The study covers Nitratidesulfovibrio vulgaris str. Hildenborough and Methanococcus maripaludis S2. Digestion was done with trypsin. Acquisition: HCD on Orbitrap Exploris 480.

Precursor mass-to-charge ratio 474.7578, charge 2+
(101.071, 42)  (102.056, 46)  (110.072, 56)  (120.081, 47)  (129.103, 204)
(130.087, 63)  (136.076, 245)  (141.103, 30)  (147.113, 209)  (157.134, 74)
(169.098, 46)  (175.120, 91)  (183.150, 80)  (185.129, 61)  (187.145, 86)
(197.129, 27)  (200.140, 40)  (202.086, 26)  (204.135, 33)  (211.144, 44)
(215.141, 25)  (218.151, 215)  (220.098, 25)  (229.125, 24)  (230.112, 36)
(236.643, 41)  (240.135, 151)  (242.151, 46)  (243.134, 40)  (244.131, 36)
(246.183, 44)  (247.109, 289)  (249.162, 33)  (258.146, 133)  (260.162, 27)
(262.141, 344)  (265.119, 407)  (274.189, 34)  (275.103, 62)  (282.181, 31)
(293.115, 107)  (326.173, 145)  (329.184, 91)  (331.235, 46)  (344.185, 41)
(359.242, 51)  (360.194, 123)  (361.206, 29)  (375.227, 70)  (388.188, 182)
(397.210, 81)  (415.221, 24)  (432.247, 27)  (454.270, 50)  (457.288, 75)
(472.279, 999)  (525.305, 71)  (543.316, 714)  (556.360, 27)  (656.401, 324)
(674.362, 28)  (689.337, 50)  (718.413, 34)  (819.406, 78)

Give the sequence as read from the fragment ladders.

The precursor sits at m/z 474.7578 with charge 2+, so the neutral mass is 947.501 Da.

Stepping through the y ions from the C-terminus, beginning from water plus a proton (19.018):
y1 147.113: +128.095 = K
y2 262.141: +115.028 = D
y3 375.227: +113.086 = L/I
y4 472.279: +97.052 = P
y5 543.316: +71.037 = A
y6 656.401: +113.085 = L/I
The whole peptide (MH+) lies 292.11 above the last y ion, matching a gap, perhaps E + Y

That gives [292.11 Da]LAPLDK; these steps do not settle the rest. Leu and Ile weigh the same, so both are written L.

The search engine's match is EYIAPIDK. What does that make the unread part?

EY accounts for the 292.11 gap (calc. 292.106).
Peptide mass: 947.496 Da (calculated).

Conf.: 99%
Fragment assignments: y1 = 147.113, y2 = 262.141, y3 = 375.227, y4 = 472.279, y4 2+ = 236.643, y5 = 543.316, y6 = 656.401, b2 = 293.115, y1-H2O = 129.103, y1-NH3 = 130.087, y2-H2O = 244.131, y4-H2O = 454.270, y5-H2O = 525.305, b2-H2O = 275.103, b3-H2O = 388.188, a1 = 102.056, a2 = 265.119, AP-CO internal = 141.103, IA-CO internal = 157.134, AP internal = 169.098, PI-CO internal = 183.150, IA internal = 185.129, PI internal = 211.144, IAP internal = 282.181, PID internal = 326.173, APID internal = 397.210, immonium Y = 136.076